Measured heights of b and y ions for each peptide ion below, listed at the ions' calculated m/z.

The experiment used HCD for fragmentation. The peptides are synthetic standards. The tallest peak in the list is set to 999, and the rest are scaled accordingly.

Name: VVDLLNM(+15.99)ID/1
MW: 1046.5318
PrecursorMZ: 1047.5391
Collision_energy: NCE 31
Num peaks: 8
199.1441 140 b2
314.1711 999 b3
394.1642 170 y3
427.2551 549 b4
508.2072 200 y4
540.3392 210 b5
654.3821 230 b6
801.4175 290 b7

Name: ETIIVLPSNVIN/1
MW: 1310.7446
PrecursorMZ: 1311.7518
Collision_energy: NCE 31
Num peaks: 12
133.0608 10 y1
231.0975 90 b2
246.1448 80 y2
344.1816 709 b3
457.2657 999 b4
459.2562 20 y4
556.3341 629 b5
643.3409 829 y6
669.4182 90 b6
756.4250 270 y7
967.5459 20 b9
1066.6143 30 b10

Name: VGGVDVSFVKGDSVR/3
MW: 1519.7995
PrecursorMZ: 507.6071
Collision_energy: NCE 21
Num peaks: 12
157.0972 140 b2
214.1186 40 b3
313.1870 40 b4
428.2140 20 b5
497.7694 40 y9++
533.2678 20 y5
547.3036 50 y10++
604.8171 300 y11++
654.3513 60 y12++
661.3628 10 y6
682.8621 490 y13++
711.3728 999 y14++

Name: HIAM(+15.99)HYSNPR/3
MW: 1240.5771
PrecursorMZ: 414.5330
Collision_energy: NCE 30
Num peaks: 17
175.1190 60 y1
251.1503 220 b2
272.1717 150 y2
303.6445 150 b5++
318.6586 10 y5++
322.1874 90 b3
385.1761 30 b6++
386.2146 100 y3
387.1881 370 y6++
460.7058 50 y7++
469.2228 150 b4
473.2467 999 y4
496.2244 80 y8++
552.7664 70 y9++
606.2817 130 b5
636.3100 849 y5
773.3689 130 y6

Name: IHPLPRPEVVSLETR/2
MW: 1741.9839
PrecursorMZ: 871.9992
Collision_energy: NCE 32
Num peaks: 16
175.1190 315 y1
251.1503 683 b2
276.1666 999 y2
348.2030 105 b3
461.2871 105 b4
641.8593 158 y11++
714.4410 53 b6
746.9277 894 y13++
803.4622 105 y7
815.4572 158 y14++
940.5363 105 b8
1029.5575 315 y9
1282.7114 53 y11
1467.8318 631 b13
1492.8481 105 y13
1568.8795 53 b14

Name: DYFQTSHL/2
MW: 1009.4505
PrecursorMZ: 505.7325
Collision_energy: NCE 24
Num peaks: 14
132.1019 50 y1
269.1608 90 y2
279.0975 579 b2
293.1532 10 y5++
356.1928 100 y3
366.6874 470 y6++
426.1660 110 b3
440.1852 20 b7++
448.2191 60 y7++
457.2405 380 y4
554.2245 20 b4
585.2991 430 y5
655.2722 10 b5
732.3675 999 y6

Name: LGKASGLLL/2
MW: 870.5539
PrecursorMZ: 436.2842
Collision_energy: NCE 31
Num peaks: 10
132.1019 559 y1
171.1128 30 b2
245.1860 210 y2
299.2078 50 b3
370.2449 60 b4
457.2769 200 b5
514.2984 260 b6
627.3824 999 b7
740.4665 200 b8
758.4771 70 y8

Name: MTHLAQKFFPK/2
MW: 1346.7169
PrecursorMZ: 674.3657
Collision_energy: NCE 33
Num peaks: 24
147.1128 160 y1
233.0954 40 b2
244.1656 999 y2
370.1544 519 b3
391.2340 200 y3
479.2524 50 b8++
483.2384 170 b4
489.7922 30 y8++
538.3024 90 y4
552.7866 20 b9++
554.2755 140 b5
558.3217 529 y9++
601.3130 20 b10++
608.8455 120 y10++
666.3973 80 y5
682.3341 100 b6
794.4559 90 y6
810.4291 60 b7
865.4930 430 y7
957.4975 90 b8
978.5771 270 y8
1104.5659 170 b9
1115.6360 60 y9
1216.6837 10 y10